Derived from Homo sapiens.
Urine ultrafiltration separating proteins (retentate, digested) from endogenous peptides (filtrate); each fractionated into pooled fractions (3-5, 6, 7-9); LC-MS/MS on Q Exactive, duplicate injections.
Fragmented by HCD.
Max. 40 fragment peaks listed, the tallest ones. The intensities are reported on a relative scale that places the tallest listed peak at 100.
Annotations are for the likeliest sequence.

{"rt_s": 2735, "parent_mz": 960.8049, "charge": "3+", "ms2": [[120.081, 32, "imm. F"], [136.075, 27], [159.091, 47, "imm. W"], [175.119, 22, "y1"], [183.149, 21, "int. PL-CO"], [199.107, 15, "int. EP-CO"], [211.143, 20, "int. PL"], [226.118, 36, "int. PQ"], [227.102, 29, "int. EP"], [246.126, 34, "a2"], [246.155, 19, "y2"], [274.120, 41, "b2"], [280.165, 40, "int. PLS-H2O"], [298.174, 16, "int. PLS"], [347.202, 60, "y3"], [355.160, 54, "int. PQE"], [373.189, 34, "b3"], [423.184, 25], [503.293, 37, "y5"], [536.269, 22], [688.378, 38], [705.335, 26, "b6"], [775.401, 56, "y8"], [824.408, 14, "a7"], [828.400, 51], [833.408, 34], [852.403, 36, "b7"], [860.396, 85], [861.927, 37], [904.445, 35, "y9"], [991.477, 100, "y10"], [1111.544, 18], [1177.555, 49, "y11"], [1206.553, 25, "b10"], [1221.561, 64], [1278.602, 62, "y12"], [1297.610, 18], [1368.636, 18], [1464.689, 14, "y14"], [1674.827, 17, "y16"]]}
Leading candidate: C(cam)LVQGFFPQEPLSVTWSESGQGVTAR 0.99
Mods: carbamidomethylation on C1 | Explained intensity: 69% | Protein: Immunoglobulin heavy constant alpha 1 (IGHA1, P01876) | Location: 26-51